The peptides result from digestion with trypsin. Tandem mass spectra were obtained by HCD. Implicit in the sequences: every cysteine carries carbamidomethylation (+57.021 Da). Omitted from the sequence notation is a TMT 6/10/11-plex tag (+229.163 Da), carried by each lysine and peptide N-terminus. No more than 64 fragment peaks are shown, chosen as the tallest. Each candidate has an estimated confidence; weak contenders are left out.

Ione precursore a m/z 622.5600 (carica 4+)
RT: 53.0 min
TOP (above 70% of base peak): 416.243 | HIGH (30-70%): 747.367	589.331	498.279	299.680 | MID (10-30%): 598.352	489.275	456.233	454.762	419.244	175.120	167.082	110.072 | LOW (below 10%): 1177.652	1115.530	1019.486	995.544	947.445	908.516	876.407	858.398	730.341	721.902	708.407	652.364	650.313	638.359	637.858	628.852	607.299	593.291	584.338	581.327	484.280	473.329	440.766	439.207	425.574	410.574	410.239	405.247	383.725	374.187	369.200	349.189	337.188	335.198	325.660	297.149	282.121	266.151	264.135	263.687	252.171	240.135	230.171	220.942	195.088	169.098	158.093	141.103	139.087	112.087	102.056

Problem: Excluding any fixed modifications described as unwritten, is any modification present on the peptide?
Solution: Yes. Modification(s): phosphorylation on S10.

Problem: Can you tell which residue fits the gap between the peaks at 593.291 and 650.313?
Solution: Gap of 57.022 observed, consistent with residue mass 57.021 for glycine (G).

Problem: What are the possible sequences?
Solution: RPDAPAASLS[Phospho]PPAAEPGHSGHR
Confidence: 98%
Not ruled out: none close

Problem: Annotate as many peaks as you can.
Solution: 102.056 -> immonium E | 110.072 -> immonium H | 112.087 -> immonium R-NH3 | 141.103 -> int(AP-CO) | 158.093 -> y1-NH3 | 169.098 -> int(AP) | 175.120 -> y1 | 195.088 -> int(GH) | 230.171 -> whole tag | 240.135 -> int(APA) | 266.151 -> int(PPA) | 282.121 -> int(GHS) | 297.149 -> y5 2+ | 299.680 -> b3 2+ | 325.660 -> y6 2+ | 335.198 -> b4 2+ | 337.188 -> int(PPAA) | 369.200 -> y3 | 374.187 -> y7 2+ | 383.725 -> b5 2+ | 410.239 -> b6-H2O 2+ | 419.244 -> b6 2+ | 439.207 -> y4-NH3 | 454.762 -> b7 2+ | 456.233 -> y4 | 489.275 -> b8-H2O 2+ | 498.279 -> b8 2+ | 581.327 -> b3-NH3 | 589.331 -> b10-H3PO4 2+ | 593.291 -> y5 | 598.352 -> b3 | 637.858 -> b11-H3PO4 2+ | 638.359 -> b11-H3PO4 2+ iso1 | 650.313 -> y6 | 652.364 -> b4-NH3 | 721.902 -> b13-H3PO4 2+ | 730.341 -> y7-NH3 | 747.367 -> y7 | 858.398 -> y8-H2O | 876.407 -> y8 | 908.516 -> b7 | 947.445 -> y9 | 995.544 -> b8 | 1115.530 -> y11 | 1177.652 -> b10-H3PO4

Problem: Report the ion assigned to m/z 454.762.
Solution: What appears at m/z 454.762 is b7 2+, namely the first 7 residues (RPDAPAA), charge 2+.

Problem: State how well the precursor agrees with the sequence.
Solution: Error in ppm: +3.6 (calculated m/z 622.5577).

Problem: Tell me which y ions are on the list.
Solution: y1, y3, y4, y5, y6, y7, y8, y9 and y11.